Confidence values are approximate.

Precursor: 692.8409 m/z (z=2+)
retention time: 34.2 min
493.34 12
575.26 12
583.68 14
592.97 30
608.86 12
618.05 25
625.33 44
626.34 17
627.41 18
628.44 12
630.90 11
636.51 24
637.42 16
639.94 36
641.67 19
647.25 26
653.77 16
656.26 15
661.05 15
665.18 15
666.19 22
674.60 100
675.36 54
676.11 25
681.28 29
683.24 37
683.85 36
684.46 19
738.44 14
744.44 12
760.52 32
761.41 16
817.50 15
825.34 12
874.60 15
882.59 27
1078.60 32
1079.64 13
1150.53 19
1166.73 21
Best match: ISSSKGSLGGGFSSGG
Estimated confidence: 99%
Alternatives: none close
Theoretical neutral mass: 1383.6630 Da
Explained intensity: 38%
Bonds covered: 9 of 15
Protein: Keratin, type I cytoskeletal 10 (KRT10, P13645)
Residues: 36-51
Species: Homo sapiens
Residues the ladder does not order: S3-K5, G11-F12, S13-G16
Peak identities: 625.33 = y8 | 738.44 = y9 +L | 825.34 = y10 +S | 882.59 = y11 +G | 592.97 = y14²⁺ +SSK | 636.51 = y15²⁺ +S | 647.25 = b7 | 760.52 = b8 +L | 817.50 = b9 +G | 874.60 = b10 +G | 1078.60 = b12 +GF | 683.85 = prec-H2O²⁺ | 626.34 = y8 isotope | 761.41 = b8 isotope | 1079.64 = b12 isotope

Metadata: Species of origin: Clostridioides difficile 050-P50-2011. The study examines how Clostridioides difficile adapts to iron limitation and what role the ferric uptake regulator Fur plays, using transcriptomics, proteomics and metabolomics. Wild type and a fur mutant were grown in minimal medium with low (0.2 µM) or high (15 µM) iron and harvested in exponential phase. Cells lysed by sonication in urea/thiourea/CHAPS buffer, acetone precipitation, SDS-PAGE with lanes cut into 10 slices, in-gel trypsin digestion; nanoLC (self-packed C18, 80 min acetic acid/acetonitrile gradient) on an Orbitrap Elite. Conditions of this sample: material: cells (cytoplasmic proteome); genotype: wild type; treatment: high iron; dose: 15 µM iron; time: exponential growth phase; medium: Clostridium difficile minimal medium (CDMM). Digestion enzyme: trypsin. The mass spectrometer used was LTQ Orbitrap Elite, with CID as the fragmentation method. Low-resolution MS/MS; allow 0.5 m/z on fragment masses.